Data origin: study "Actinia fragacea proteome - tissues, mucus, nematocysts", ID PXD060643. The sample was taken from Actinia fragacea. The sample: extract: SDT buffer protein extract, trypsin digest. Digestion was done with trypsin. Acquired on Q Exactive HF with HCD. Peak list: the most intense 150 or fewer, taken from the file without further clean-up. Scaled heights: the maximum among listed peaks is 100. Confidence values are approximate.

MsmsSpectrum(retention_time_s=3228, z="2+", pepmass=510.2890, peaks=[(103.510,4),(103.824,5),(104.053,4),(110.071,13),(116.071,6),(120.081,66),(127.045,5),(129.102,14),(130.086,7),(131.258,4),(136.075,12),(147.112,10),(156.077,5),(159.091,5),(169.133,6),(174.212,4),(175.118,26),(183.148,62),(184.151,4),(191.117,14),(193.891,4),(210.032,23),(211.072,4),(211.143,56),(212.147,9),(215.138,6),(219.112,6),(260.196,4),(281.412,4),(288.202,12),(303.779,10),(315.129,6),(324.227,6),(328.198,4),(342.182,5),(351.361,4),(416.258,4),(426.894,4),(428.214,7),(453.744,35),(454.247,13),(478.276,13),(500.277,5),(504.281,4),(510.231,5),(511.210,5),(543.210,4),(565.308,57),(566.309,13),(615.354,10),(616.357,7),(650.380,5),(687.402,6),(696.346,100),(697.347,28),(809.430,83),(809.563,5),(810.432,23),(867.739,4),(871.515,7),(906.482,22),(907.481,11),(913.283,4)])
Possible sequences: {"LPLMSGFVR": "99%"}
Modified residues: none
Formula: C47H78N12O11S
Theoretical neutral mass: 1018.5634 Da
Explained intensity: 69%
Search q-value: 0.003
Precursor neutral mass: 1018.563 Da
Residues whose order the peaks leave open: G6-V8
Peak identities: 104.053 [immonium M], 120.081 [immonium F], 175.118 [y1], 183.148 [a2], 184.151 [a2 M+1], 211.143 [b2], 212.147 [b2 M+1], 324.227 [b3], 342.182 [internal PLM], 453.744 [y8++], 454.247 [y8++ M+1], 478.276 [y4], 565.308 [y5], 566.309 [y5 M+1], 696.346 [y6], 697.347 [y6 M+1], 809.430 [y7], 810.432 [y7 M+1], 906.482 [y8], 907.481 [y8 M+1]